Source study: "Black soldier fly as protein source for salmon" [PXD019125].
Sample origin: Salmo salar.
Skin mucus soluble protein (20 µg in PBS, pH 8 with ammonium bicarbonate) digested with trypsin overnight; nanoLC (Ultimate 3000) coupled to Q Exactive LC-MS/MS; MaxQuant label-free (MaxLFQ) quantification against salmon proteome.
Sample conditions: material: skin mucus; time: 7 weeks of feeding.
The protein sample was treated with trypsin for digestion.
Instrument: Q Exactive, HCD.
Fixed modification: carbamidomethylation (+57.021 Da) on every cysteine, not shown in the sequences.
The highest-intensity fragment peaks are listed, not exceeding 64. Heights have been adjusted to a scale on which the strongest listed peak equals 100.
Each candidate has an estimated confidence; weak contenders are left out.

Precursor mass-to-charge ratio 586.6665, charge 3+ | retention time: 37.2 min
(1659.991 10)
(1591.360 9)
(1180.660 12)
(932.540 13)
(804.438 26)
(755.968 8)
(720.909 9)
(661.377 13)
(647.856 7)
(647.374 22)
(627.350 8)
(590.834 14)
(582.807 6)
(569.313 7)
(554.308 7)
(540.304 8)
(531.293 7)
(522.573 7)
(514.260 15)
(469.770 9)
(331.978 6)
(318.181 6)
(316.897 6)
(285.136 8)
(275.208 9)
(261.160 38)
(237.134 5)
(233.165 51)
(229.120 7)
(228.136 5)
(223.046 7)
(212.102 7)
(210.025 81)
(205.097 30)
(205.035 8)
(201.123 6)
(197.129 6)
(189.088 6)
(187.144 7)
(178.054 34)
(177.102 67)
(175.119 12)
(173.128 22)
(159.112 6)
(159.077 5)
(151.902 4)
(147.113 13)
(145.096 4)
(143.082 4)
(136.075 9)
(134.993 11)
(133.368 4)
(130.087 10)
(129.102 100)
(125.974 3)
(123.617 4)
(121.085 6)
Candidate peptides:
* GFIFITFKEEATVKK (confidence 0.99)
Mods: none
Calculated mass: 1756.9764 Da
Mass error: +0.7 ppm
Matched intensity: 41%
Bonds covered: 9 of 14
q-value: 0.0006
Interpreted peaks:
(1659.991 10) <n/a>
(1591.360 9) <n/a>
(1180.660 12) <y10>
(932.540 13) <y8>
(804.438 26) <y7>
(755.968 8) <n/a>
(720.909 9) <y12^2+>
(661.377 13) <n/a>
(647.856 7) <n/a>
(647.374 22) <y11^2+>
(627.350 8) <n/a>
(590.834 14) <y10^2+>
(582.807 6) <n/a>
(569.313 7) <n/a>
(554.308 7) <n/a>
(540.304 8) <y9^2+>
(531.293 7) <n/a>
(522.573 7) <n/a>
(514.260 15) <n/a>
(469.770 9) <n/a>
(331.978 6) <n/a>
(318.181 6) <b3>
(316.897 6) <n/a>
(285.136 8) <n/a>
(275.208 9) <y2>
(261.160 38) <n/a>
(237.134 5) <n/a>
(233.165 51) <n/a>
(229.120 7) <n/a>
(228.136 5) <n/a>
(223.046 7) <n/a>
(212.102 7) <n/a>
(210.025 81) <n/a>
(205.097 30) <b2>
(205.035 8) <n/a>
(201.123 6) <n/a>
(197.129 6) <n/a>
(189.088 6) <n/a>
(187.144 7) <n/a>
(178.054 34) <n/a>
(177.102 67) <a2>
(175.119 12) <n/a>
(173.128 22) <n/a>
(159.112 6) <n/a>
(159.077 5) <n/a>
(151.902 4) <n/a>
(147.113 13) <y1>
(145.096 4) <n/a>
(143.082 4) <n/a>
(136.075 9) <n/a>
(134.993 11) <n/a>
(133.368 4) <n/a>
(130.087 10) <y1-17>
(129.102 100) <y1-18>
(125.974 3) <n/a>
(123.617 4) <n/a>
(121.085 6) <n/a>